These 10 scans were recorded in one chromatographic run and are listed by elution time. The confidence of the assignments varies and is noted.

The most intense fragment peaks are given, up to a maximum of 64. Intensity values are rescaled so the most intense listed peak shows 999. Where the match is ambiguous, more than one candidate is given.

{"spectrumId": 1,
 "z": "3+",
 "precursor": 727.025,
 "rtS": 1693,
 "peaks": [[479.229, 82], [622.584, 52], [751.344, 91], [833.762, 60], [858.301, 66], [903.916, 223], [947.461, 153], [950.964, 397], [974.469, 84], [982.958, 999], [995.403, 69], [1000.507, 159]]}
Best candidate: TIASP[Oxidation]GRGILAMDESNATC[Propionamide]GK, very weak, 25%; TIASPGRGILAM[Oxidation]DESNATC[Propionamide]GK, very weak, 15%
These differ only in where the modification sits.
Annotation under the best match: y4 (479.23); y7 (751.34); y17++ (903.92); y18++ (947.46); y19++ (982.96); y9 (995.40)

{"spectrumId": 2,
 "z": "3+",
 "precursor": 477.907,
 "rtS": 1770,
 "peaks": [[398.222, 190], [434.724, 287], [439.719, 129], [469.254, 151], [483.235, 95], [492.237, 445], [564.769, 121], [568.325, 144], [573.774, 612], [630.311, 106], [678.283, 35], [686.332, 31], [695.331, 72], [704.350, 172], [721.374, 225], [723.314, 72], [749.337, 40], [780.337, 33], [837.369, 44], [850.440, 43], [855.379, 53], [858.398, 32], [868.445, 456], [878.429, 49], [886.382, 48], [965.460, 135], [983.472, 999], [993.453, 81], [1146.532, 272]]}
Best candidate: TALYDFH[Oxidation]VAHGGK, strong, 90%
Annotation: y4 (398.22); y8++ (434.72); y5 (469.25); y9-H2O++ (483.24); y9++ (492.24); y10-H2O++ (564.77); y6 (568.33); y10++ (573.77); y11++ (630.31); y7-NH3 (704.35); y7 (721.37); y8 (868.45); y9-H2O (965.46); y9 (983.47); y10 (1146.53)

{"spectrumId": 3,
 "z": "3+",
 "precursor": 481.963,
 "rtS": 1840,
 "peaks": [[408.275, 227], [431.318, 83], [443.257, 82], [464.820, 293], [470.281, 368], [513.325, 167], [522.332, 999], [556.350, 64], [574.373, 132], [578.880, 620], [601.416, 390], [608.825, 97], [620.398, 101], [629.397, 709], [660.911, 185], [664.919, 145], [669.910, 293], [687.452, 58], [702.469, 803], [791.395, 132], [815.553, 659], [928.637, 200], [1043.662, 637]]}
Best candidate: NATIDILTGLKRK picked at isotope +1, very strong, 99%
Annotation: y7++ (408.28); y8++ (464.82); y9-H2O++ (513.33); y9++ (522.33); y10++ (578.88); y5 (601.42); y11-H2O++ (620.40); y11++ (629.40); y12++ (664.92); y6 (702.47); y7 (815.55); y8 (928.64); y9 (1043.66)

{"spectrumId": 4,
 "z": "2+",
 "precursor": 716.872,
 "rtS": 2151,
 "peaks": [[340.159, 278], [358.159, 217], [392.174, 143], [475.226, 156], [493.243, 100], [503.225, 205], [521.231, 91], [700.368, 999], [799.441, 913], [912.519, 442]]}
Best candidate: ELDYLVGAVS[Formyl]NPK, very weak, 35%
Annotation: b3-H2O (340.16); b3 (358.16); b4-H2O (503.23); b4 (521.23); y7 (700.37); y8 (799.44); y9 (912.52)

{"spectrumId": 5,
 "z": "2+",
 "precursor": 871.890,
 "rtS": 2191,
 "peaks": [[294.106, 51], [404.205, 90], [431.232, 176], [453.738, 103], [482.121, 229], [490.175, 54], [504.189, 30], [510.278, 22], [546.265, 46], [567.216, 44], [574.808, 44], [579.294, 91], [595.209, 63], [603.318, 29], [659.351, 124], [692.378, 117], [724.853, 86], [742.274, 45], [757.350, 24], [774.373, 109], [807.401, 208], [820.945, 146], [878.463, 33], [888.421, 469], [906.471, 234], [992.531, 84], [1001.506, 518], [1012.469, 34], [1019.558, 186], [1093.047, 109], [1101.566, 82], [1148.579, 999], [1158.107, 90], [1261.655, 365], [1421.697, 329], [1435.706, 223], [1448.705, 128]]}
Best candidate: M[Oxidation]C[Propionamide]C[Carbamidomethyl]LFINDLDAGAGR, strong, 90%
Annotation: y5 (431.23); b3 (482.12); y6 (546.27); b4 (595.21); y7 (659.35); b5 (742.27); y8-NH3 (757.35); y8 (774.37); y9 (888.42); y10 (1001.51); y11 (1148.58); y12 (1261.66); y13 (1421.70)

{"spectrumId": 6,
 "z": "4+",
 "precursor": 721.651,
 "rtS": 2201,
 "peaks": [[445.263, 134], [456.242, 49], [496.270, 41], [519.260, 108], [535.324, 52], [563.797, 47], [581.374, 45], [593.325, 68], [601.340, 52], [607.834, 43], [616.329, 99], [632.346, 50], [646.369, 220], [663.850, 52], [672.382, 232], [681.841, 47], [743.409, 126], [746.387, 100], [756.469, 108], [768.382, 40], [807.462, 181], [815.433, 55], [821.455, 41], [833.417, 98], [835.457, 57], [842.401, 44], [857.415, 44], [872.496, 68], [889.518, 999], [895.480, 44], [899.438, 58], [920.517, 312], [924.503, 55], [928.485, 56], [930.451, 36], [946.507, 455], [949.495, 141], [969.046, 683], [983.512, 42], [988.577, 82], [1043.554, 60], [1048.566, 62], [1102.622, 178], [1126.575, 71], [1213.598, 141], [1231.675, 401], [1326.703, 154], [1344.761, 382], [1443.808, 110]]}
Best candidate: LSNLGAKFDPPEGIVIENVPEKFVAAK picked at isotope +1, strong, 90%
Annotation: y8++ (445.26); y5 (535.32); int(PEKFV) (601.34); y11-NH3++ (607.83); y11++ (616.33); y18+++ (646.37); b13++ (663.85); y15++ (807.46); y8-NH3 (872.50); y8 (889.52); y17++ (920.52); b9-H2O (928.49); b9 (946.51); y18++ (969.05); y9 (988.58); b10 (1043.55); y10 (1102.62); y11 (1231.68); y12 (1344.76); y13 (1443.81)

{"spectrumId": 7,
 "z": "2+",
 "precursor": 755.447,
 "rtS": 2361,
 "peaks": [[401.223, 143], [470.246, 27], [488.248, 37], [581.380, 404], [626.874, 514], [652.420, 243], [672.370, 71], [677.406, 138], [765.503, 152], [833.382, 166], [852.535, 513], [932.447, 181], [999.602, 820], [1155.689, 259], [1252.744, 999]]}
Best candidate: GVTPK[Formyl]FSLAPLVPR, strong, 90%
Annotation: int(PK[Formyl]F) (401.22); y5 (581.38); y11++ (626.87); y6 (652.42); int(PK[Formyl]FSLA) (672.37); y12++ (677.41); y7 (765.50); y8 (852.54); y9 (999.60); y10 (1155.69); y11 (1252.74)

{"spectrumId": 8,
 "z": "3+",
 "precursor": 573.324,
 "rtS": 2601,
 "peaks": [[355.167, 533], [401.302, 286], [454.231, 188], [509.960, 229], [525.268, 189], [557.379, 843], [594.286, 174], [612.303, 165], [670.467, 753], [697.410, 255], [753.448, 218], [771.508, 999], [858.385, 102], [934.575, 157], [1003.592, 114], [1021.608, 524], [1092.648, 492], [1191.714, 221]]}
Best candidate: ATPEQVASYTLK[Formyl]LLR, strong, 90%
Annotation: int(PEQV) (454.23); int(PEQVA) (525.27); y4 (557.38); int(PEQVAS) (612.30); y5 (670.47); y6 (771.51); y7 (934.58); y8-H2O (1003.59); y8 (1021.61); y9 (1092.65); y10 (1191.71)

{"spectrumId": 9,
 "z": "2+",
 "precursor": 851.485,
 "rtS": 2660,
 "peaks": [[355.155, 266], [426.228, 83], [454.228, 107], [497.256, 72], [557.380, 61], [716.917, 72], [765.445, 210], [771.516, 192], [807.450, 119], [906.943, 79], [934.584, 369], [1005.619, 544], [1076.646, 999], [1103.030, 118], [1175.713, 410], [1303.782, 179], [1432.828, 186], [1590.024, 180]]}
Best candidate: ATPEQVAAYTLK[Formyl]LLR, moderate, 75%; ATPEQVAAYT[Formyl]LKLLR, very weak, 5%
These differ only in where the modification sits.
Annotation under the best match: y4 (557.38); y12++ (716.92); y13++ (765.45); y6 (771.52); y14-NH3++ (807.45); y7 (934.58); y8 (1005.62); y9 (1076.65); y10 (1175.71); y11 (1303.78); y12 (1432.83)

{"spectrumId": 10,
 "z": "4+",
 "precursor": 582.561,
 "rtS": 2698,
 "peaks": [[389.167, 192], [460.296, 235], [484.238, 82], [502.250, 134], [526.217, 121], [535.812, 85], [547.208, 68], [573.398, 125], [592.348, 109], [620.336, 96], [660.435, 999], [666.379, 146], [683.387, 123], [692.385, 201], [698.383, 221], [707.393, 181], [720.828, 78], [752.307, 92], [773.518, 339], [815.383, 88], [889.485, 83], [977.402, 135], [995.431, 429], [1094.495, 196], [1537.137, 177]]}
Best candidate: SSVDLPESVGVFGQQISLSLLK plus an aluminium ion in place of three protons (+23.958 Da), site not determined, weak, 40%
Annotation: b4 (389.17); b5-H2O (484.24); b5 (502.25); y5 (573.40); y6 (660.44); b7 (752.31); y7 (773.52); b10-H2O (977.40); b10 (995.43); b11 (1094.50)

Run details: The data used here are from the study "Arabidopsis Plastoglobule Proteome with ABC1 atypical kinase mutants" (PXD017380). The sample was obtained from Arabidopsis thaliana. Sample conditions: strain: Col-0; time: 2.5 weeks growth; medium: soil, 16 hour photoperiod. Digested with trypsin. Mass spectrometer: Q Exactive.